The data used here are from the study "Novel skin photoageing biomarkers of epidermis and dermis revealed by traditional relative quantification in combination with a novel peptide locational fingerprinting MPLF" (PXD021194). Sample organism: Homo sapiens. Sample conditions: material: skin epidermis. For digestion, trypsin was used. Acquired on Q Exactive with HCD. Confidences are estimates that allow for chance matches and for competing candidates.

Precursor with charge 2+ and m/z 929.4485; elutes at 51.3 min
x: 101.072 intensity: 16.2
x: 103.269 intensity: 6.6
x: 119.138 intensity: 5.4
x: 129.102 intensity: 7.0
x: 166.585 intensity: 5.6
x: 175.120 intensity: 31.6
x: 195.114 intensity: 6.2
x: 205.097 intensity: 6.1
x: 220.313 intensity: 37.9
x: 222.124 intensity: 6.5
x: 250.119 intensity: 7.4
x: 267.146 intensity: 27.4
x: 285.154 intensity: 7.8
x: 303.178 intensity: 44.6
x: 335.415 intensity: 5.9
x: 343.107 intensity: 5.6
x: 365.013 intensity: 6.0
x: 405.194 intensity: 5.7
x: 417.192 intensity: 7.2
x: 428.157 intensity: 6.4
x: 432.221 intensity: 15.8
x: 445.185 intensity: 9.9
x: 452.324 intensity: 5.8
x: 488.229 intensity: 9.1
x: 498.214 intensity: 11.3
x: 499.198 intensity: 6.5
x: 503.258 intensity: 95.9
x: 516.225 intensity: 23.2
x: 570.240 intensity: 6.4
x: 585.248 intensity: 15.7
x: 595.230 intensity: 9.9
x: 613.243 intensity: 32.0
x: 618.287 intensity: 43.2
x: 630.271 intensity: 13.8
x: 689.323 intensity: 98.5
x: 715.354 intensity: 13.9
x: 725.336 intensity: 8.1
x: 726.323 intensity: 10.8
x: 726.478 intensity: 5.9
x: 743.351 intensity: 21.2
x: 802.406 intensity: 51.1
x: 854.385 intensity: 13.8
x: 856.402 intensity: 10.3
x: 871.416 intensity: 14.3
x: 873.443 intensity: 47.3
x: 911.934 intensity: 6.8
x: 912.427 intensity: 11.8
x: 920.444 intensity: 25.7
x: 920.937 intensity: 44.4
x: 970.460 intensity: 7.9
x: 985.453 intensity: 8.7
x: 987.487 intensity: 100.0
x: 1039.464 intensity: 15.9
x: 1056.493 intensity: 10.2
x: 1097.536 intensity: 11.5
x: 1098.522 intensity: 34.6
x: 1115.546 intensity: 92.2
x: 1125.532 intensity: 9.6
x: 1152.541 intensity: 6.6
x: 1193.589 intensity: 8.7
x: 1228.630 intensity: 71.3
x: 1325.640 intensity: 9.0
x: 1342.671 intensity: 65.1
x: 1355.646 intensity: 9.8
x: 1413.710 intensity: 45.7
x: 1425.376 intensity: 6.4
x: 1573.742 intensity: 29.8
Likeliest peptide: (fo)-KQC(cam)ANLQNAIADAEQR
Assignment confidence: probable, 90%
Bonds covered: 14 of 15 | Source protein: Keratin, type II cytoskeletal 5 (KRT5, P13647) | Location: 405-420 | Organism: Homo sapiens | Measured neutral mass: 1856.882 Da | Residues whose order the peaks leave open: K1-Q2
Labelled peaks: y9 (987.487), y6 (689.323), y4 (503.258), y10 (1115.546), y11 (1228.630), y12 (1342.671), y7 (802.406), y8 (873.443), y13 (1413.710), y2 (303.178), precursor-NH3++ (920.937), y5 (618.287), y10-NH3 (1098.522), b5-NH3 (613.243), y1 (175.120), y14 (1573.742), b2-H2O (267.146), precursor-H2O++ (920.444), b4 (516.225), b6 (743.351), imm Q (101.072), b9-NH3 (1039.464), y3 (432.221), b7 (871.416), a6 (715.354), b5 (630.271), b7-NH3 (854.385), y10-H2O (1097.536), b4-H2O (498.214), b6-NH3 (726.323), b9 (1056.493), b3 (445.185), b12 (1355.646), a4 (488.229), y12-NH3 (1325.640), b8 (985.453), b6-H2O (725.336), y9-NH3 (970.460), b2 (285.154), a3 (417.192), a1 (129.102), b10-NH3 (1152.541), b4-NH3 (499.198), b3-NH3 (428.157)